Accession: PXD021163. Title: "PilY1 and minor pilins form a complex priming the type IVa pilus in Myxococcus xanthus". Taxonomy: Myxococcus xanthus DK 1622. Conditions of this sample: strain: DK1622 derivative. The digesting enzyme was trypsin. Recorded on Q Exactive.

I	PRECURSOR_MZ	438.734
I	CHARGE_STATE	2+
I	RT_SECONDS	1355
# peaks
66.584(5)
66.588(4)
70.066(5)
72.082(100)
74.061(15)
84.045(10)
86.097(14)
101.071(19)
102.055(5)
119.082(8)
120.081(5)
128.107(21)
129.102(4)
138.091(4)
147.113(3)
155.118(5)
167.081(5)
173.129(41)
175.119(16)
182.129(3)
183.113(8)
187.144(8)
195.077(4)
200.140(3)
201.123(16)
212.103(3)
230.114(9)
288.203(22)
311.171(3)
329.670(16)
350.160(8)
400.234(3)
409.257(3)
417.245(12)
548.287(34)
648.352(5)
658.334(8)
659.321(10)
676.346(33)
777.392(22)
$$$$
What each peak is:
175.119	y1 +R
288.203	y2 +L
417.245	y3 +E
548.287	y4 +M
676.346	y5 +Q
777.392	y6 +T
201.123	b2 +VT
658.334	y5-18
659.321	y5-17
329.670	y5-18^2
183.113	b2-18
311.171	b3-18
173.129	a2
212.103	int TQ-18
230.114	int TQ
72.082	imm(V)
74.061	imm(T)
84.045	imm(E-18)
86.097	imm(L/I)
101.071	imm(Q)
102.055	imm(E)
Leading candidate: VTQMELR
Chance of being right: 99%
Close rivals: none in contention
PTMs: none; Formula: C36H65N11O12S; Bonds covered: 6 of 6; From protein: adenosine deaminase (MXAN_3029, Q1D7Y5); Neutral mass: 875.453 Da; Residues whose order the peaks leave open: none